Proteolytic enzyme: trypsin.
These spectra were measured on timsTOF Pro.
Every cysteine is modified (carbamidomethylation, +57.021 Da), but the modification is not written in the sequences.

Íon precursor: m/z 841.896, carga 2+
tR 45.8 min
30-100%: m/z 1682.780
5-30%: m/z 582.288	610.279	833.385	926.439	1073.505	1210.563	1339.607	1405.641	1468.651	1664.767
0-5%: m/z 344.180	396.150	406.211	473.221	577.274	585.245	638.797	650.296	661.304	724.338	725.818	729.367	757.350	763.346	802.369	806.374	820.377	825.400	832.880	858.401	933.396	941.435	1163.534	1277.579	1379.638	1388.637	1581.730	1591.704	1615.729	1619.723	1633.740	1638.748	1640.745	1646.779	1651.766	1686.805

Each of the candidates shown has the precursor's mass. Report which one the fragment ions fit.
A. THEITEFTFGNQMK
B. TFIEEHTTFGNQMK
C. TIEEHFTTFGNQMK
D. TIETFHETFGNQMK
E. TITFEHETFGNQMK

Result: C, TIEEHFTTFGNQMK.

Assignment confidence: 0.99
Fragment ions:
| m/z | ion |
|---|---|
| 344.180 | b3 |
| 396.150 | internal-EEH |
| 406.211 | y3 |
| 473.221 | b4 |
| 577.274 | y5 |
| 582.288 | a5 |
| 610.279 | b5 |
| 661.304 | y11-H2O^2+ |
| 724.338 | y6 |
| 725.818 | y12-H2O^2+ |
| 757.350 | b6 |
| 825.400 | y7 |
| 832.880 | prec-H2O^2+ |
| 833.385 | prec-NH3^2+ |
| 858.401 | b7 |
| 926.439 | y8 |
| 941.435 | b8-H2O |
| 1073.505 | y9 |
| 1163.534 | b10 |
| 1210.563 | y10 |
| 1277.579 | b11 |
| 1339.607 | y11 |
| 1405.641 | b12 |
| 1468.651 | y12 |
| 1581.730 | y13 |
| 1682.780 | prec |